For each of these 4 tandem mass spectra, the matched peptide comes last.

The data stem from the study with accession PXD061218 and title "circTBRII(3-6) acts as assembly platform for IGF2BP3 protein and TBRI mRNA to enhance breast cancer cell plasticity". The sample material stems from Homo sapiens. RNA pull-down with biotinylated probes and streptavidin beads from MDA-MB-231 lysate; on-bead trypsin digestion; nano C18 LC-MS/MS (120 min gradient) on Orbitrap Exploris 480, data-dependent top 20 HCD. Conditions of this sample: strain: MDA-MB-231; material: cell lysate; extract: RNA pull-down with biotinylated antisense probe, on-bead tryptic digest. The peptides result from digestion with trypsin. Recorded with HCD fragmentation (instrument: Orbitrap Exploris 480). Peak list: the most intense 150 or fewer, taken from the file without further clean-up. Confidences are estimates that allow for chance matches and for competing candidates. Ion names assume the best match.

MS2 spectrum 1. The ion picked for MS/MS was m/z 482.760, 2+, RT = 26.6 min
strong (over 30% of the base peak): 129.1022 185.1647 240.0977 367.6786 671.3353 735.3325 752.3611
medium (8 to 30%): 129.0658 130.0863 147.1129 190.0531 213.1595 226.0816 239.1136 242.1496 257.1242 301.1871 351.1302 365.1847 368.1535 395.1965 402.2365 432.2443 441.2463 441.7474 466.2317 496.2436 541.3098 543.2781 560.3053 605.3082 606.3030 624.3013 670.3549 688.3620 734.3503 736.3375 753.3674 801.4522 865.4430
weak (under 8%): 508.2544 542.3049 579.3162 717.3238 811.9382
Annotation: y1+ +K = 147.1129 | y3+ +M(ox)T = 395.1965 | y4+ +T = 496.2436 | y5+ +Q = 624.3013 | y6+ +Q = 752.3611 | y7+ +L = 865.4430 | b2+ +VL = 213.1595 | y1-H2O+ = 129.1022 | y1-NH3+ = 130.0863 | y4-CH4SO+ = 432.2443 | y5-CH4SO+ = 560.3053 | y6-CH4SO+ = 688.3620 | y6-H2O+ = 734.3503 | y6-NH3+ = 735.3325 | y6-H2O++ = 367.6786 | y7-CH4SO+ = 801.4522 | a2+ = 185.1647 | int. LQ = 242.1496 | int. QQ = 257.1242 | y6-NH3+ isotope = 736.3375 | y6+ isotope = 753.3674
Putative IDs:
1) VLQQTM(ox)TK	0.99
Calculated monoisotopic mass: 963.5059 Da
Protein match: Mitochondrial genome maintenance exonuclease 1 (MGME1, Q9BQP7)

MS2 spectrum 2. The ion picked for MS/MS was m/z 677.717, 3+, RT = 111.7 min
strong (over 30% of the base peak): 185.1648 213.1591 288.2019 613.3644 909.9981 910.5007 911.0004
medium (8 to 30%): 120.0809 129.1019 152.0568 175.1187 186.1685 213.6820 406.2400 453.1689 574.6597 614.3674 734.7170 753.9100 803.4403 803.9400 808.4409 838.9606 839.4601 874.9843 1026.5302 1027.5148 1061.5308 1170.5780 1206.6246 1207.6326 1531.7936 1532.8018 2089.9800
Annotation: y1+ +R = 175.1187 | y2+ +L = 288.2019 | y5+ +PID = 613.3644 | y12++ = 753.9100 | y13++ +V = 803.4403 | y14++ +A = 838.9606 | y16++ +AA = 909.9981 | b2+ +LV = 213.1591 | a2+ = 185.1648 | imm. F = 120.0809 | a2+ isotope = 186.1685 | y5+ isotope = 614.3674 | y13++ isotope = 803.9400 | y14++ isotope = 839.4601 | y16++ isotope = 910.5007 | y16++ 2nd isotope = 911.0004
Putative IDs:
1) LVAAAVQAFYLRDPIDLR	0.90
Calculated monoisotopic mass: 2030.1313 Da
Protein match: Protein ecdysoneless homolog (ECD, O95905)

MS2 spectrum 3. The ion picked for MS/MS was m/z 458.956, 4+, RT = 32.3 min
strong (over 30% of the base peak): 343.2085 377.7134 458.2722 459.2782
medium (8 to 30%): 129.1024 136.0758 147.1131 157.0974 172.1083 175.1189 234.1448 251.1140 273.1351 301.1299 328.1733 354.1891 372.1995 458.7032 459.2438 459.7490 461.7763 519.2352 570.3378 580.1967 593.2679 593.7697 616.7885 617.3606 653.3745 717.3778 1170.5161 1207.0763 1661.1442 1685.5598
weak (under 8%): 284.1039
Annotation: y1+ +R = 175.1189 | y3+ +PA = 343.2085 | y3++ = 172.1083 | y6+ +GGI = 570.3378 | y7+ +M(ox) = 717.3778 | y11++ = 593.2679 | b4+ = 372.1995 | b5+ +M(ox) = 519.2352 | y7-CH4SO+ = 653.3745 | b4-H2O+ = 354.1891 | b5-H2O++ = 251.1140 | y11++ isotope = 593.7697
Putative IDs:
1) RGGTM(ox)ETDDHM(ox)GGIPAR	0.90
Calculated monoisotopic mass: 1831.7941 Da

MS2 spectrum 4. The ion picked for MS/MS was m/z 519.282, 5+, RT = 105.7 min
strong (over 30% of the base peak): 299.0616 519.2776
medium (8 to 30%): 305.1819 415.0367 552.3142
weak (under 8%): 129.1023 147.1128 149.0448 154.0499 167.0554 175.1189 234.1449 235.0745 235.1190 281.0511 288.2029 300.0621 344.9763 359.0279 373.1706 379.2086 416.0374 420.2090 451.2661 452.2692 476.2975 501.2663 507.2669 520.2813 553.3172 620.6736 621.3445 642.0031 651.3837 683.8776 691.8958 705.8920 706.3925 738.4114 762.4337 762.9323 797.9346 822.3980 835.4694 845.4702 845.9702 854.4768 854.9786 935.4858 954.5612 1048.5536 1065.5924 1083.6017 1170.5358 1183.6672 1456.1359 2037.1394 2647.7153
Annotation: y1+ +R = 175.1189 | y2+ +L = 288.2029 | y3+ +Y = 451.2661 | y4+ +T = 552.3142 | y5+ +V = 651.3837 | y6+ +S = 738.4114 | y7+ +P = 835.4694 | b2+ +SM(ox) = 235.0745 | int. LKPH = 476.2975 | y3+ isotope = 452.2692 | y4+ isotope = 553.3172
Putative IDs:
1) SM(ox)LDIVEHDLLKPHLPSVTYLR	0.90
Calculated monoisotopic mass: 2591.3781 Da
Protein match: TATA-binding protein-associated factor 172 (BTAF1, O14981)